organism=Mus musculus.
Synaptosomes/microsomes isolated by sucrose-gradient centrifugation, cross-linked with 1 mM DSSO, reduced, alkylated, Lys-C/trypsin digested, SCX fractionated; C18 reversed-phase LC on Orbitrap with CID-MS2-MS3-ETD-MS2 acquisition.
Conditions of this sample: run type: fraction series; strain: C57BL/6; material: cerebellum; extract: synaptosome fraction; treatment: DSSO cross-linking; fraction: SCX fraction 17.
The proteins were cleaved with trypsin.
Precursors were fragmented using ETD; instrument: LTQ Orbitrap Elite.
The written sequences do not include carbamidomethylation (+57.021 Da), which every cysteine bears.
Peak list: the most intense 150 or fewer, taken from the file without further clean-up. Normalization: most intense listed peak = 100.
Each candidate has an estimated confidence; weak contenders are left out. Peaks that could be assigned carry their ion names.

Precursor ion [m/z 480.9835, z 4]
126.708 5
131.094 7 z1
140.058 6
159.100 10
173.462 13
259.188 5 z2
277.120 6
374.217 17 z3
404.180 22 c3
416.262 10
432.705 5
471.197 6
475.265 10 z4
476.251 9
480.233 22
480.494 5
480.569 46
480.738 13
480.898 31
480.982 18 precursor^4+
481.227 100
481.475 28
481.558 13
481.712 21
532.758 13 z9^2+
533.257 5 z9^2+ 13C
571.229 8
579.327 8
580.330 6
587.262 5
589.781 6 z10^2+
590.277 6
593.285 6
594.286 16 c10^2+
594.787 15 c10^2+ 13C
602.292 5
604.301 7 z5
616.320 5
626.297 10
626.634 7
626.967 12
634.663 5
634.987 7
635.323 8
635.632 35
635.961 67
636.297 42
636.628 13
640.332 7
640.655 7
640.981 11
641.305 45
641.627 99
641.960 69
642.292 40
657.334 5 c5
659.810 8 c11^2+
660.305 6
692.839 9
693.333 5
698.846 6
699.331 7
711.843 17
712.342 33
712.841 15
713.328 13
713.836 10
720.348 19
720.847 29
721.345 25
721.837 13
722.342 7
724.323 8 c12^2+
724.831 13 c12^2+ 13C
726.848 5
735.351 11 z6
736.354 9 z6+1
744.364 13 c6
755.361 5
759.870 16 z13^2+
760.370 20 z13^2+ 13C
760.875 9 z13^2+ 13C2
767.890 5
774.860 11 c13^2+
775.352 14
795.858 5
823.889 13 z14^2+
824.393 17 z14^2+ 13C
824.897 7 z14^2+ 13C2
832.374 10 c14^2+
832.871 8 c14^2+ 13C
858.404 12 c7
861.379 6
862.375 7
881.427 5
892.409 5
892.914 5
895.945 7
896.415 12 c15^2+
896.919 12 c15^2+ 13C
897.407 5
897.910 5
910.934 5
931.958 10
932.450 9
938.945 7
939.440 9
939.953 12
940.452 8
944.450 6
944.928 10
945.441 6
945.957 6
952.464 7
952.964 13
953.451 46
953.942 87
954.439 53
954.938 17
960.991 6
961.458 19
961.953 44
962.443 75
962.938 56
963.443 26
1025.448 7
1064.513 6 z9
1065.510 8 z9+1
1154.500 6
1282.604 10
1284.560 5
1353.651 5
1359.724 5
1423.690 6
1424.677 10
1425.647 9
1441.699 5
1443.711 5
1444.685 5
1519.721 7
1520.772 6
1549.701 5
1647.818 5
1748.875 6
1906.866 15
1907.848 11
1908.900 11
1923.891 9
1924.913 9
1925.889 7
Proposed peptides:
* EEQRPSNEVTMETDKK 0.90
Mods: none | Mass error: +8.0 ppm | Explained intensity: 16% | Bonds covered: 11 of 15 | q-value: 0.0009 | From protein: Protein FAM114A2 (Fam114a2, Q8VE88) | Observed mass: 1919.905 Da